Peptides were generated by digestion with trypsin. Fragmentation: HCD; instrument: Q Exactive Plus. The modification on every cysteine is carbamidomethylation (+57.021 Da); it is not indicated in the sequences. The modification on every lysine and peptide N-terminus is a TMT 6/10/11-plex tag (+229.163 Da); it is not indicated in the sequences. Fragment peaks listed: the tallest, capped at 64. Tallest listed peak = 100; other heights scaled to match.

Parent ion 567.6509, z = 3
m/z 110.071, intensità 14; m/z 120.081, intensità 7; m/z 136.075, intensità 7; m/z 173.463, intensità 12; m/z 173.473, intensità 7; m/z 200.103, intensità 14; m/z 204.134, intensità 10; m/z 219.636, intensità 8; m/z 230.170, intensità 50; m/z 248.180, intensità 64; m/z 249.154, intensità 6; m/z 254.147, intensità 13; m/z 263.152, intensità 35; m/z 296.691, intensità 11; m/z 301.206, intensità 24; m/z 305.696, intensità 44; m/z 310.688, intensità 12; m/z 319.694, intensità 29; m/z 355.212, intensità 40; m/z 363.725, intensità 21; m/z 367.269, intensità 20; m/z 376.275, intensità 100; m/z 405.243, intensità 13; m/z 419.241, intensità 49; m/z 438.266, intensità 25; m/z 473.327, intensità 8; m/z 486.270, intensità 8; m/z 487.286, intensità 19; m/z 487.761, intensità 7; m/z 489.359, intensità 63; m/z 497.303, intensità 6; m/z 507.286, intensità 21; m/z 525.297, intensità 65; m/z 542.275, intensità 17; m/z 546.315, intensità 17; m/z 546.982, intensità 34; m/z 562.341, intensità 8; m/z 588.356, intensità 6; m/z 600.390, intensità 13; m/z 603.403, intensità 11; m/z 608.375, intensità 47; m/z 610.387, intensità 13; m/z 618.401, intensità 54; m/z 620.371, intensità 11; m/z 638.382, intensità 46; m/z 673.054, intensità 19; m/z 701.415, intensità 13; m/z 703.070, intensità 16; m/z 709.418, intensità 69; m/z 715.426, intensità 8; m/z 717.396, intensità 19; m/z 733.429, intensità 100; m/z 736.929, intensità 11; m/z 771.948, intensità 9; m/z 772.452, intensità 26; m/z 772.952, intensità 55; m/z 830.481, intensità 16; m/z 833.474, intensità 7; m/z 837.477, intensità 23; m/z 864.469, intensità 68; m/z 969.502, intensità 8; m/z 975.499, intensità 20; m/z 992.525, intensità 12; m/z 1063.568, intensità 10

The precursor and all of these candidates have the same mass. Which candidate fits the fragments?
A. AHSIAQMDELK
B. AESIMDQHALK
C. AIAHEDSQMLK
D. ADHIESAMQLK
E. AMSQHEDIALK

Choice A, AHSIAQMDELK. b and y ions matched in the spectrum: 19 for A, 3 for B, 3 for C, 3 for D and 3 for E.

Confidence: confident
Ions assigned: 376.28 is y1 | 489.36 is y2 | 618.40 is y3 | 733.43 is y4 | 864.47 is y5 | 992.53 is y6 | 1063.57 is y7 | 301.21 is b1 | 438.27 is b2 | 219.64 is b2^2 | 525.30 is b3 | 263.15 is b3^2 | 638.38 is b4 | 319.69 is b4^2 | 709.42 is b5 | 355.21 is b5^2 | 837.48 is b6 | 419.24 is b6^2 | 542.28 is b8^2 | 600.39 is y3-H2O | 975.50 is y6-NH3 | 487.76 is y6-H2O^2 | 507.29 is b3-H2O | 254.15 is b3-H2O^2 | 620.37 is b4-H2O | 310.69 is b4-H2O^2 | 497.30 is a3 | 610.39 is a4 | 200.10 is int. AQ | 110.07 is imm. H | 230.17 is tag ion